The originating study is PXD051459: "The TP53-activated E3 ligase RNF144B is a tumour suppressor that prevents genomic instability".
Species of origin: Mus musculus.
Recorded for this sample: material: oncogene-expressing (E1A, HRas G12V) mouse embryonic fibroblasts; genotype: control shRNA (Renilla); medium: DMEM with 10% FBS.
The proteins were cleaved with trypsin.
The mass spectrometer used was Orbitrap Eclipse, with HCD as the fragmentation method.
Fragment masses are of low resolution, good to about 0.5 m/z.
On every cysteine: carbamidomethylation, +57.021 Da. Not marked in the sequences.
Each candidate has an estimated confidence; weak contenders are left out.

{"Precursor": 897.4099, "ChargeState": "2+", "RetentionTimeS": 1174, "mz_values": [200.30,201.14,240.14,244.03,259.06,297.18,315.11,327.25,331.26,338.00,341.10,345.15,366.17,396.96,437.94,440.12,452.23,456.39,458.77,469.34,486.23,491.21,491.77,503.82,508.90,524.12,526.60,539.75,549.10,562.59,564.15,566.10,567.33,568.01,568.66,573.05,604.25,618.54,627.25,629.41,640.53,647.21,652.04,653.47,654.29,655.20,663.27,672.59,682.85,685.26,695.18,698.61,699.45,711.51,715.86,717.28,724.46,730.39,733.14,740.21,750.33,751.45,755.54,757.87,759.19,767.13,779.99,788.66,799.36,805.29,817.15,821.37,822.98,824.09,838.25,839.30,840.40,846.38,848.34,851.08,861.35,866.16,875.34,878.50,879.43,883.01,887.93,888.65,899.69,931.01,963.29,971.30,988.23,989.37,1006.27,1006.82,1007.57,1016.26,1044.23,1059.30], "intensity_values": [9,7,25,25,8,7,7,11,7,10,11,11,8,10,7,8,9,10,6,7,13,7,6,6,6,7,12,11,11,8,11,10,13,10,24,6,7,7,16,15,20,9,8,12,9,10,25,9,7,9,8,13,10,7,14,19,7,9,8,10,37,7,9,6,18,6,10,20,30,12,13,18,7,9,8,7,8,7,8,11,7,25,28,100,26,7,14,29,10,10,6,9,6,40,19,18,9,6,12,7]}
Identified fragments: 663.27 y6, 750.33 y7 +S, 821.37 y8 +A, 878.50 y9 +G, 1006.27 y10 +Q, 503.82 y10^2+, 345.15 b4, 717.28 b7 +ENE, 861.35 y9-NH3, 989.37 y10-NH3, 240.14 b3-H2O, 327.25 b4-H2O, 888.65 precursor-H2O^2+, 751.45 y7 M+1, 879.43 y9 M+1
First choice: GSISENEAQGASTQDTAK (0.99)
Chemical formula: C70H116N22O33
Mass error: -1.3 ppm
Matched intensity: 30%
Bonds covered: 7 of 17
Protein: Centromere-associated protein E (Cenpe, Q6RT24)
Position in protein: 1251-1268
Taxon: Mus musculus
Neutral mass: 1792.805 Da